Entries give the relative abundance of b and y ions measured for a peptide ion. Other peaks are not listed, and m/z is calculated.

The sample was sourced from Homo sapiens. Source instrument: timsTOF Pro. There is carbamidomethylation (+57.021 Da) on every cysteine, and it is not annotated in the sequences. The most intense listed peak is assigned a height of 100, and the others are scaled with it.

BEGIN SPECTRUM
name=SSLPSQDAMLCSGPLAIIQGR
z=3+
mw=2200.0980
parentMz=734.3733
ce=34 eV
Ion m/z;Rel. Int.;annotation
360.199;61;y3
434.274;85;y8^2
473.283;100;y4
586.367;97;y5
657.404;30;y6
867.541;70;y8
924.562;87;y9
END SPECTRUM

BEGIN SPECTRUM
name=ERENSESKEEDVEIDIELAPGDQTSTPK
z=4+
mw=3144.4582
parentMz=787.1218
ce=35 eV
Ion m/z;Rel. Int.;annotation
415.194;28;b3
465.730;78;y9^2
480.723;15;b8^2
501.249;69;y10^2
529.237;34;b4
545.244;63;b9^2
661.352;55;y6
716.813;40;b12^2
745.311;7;b6
776.378;71;y7
781.334;28;b13^2
832.343;26;b7
833.400;10;y8
895.390;73;b15^2
930.453;57;y9
951.932;56;b16^2
960.438;36;b8
1001.490;34;y10
1016.453;100;b17^2
1089.481;42;b9
1093.521;50;y20^2
1356.701;22;y13
1561.661;36;b13
END SPECTRUM

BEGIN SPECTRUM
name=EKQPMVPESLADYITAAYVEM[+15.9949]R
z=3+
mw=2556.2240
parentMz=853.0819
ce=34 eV
Ion m/z;Rel. Int.;annotation
322.154;64;y2
478.729;64;y8^2
535.271;100;y9^2
550.265;52;y4
713.329;30;y5
713.365;58;b6
744.856;43;b13^2
766.377;46;y13^2
784.366;43;y6
801.398;48;b14^2
855.403;48;y7
922.959;39;b17^2
956.451;22;y8
1026.492;19;b9
1069.535;21;y9
1086.521;55;y19^2
END SPECTRUM

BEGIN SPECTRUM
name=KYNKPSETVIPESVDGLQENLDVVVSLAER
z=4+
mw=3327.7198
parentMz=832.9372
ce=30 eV
Ion m/z;Rel. Int.;annotation
304.162;100;y2
524.277;74;b9^2
534.303;51;b4
575.315;45;y5
674.383;54;y6
773.452;59;y7
786.917;55;b14^2
872.941;68;b16^2
987.547;47;y9
1047.547;43;b9
END SPECTRUM

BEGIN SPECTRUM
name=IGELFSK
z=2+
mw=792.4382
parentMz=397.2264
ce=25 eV
Ion m/z;Rel. Int.;annotation
234.145;79;y2
300.155;80;b3
381.213;92;y3
494.297;67;y4
623.340;38;y5
680.361;100;y6
END SPECTRUM

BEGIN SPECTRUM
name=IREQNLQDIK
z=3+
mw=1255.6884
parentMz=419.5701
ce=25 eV
Ion m/z;Rel. Int.;annotation
260.197;65;y2
270.192;6;b2
375.224;20;y3
399.235;100;b3
503.282;81;y4
527.294;65;b4
616.366;47;y5
641.337;72;b5
730.409;37;y6
754.421;13;b6
END SPECTRUM

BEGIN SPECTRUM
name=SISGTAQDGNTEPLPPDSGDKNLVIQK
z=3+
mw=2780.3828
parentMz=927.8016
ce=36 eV
Ion m/z;Rel. Int.;annotation
388.255;100;y3
517.262;37;b6
551.317;51;y10^2
645.320;26;b7
705.883;76;y13^2
1032.459;86;b11
1034.477;54;b21^2
1069.042;74;y20^2
1133.072;56;y21^2
1161.502;56;b12
1197.575;34;b24^2
1291.141;82;y25^2
1410.759;40;y13
END SPECTRUM

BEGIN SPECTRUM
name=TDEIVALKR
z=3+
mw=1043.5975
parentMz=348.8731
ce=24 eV
Ion m/z;Rel. Int.;annotation
217.082;23;b2
303.214;59;y2
416.298;22;y3
487.335;97;y4
558.277;47;b5
586.404;100;y5
699.488;88;y6
END SPECTRUM

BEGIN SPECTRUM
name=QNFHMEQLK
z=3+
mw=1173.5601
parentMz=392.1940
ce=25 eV
Ion m/z;Rel. Int.;annotation
260.197;100;y2
393.202;88;y6^2
466.737;93;y7^2
517.298;39;y4
527.236;54;b4
648.339;11;y5
658.277;70;b5
785.397;70;y6
787.319;100;b6
END SPECTRUM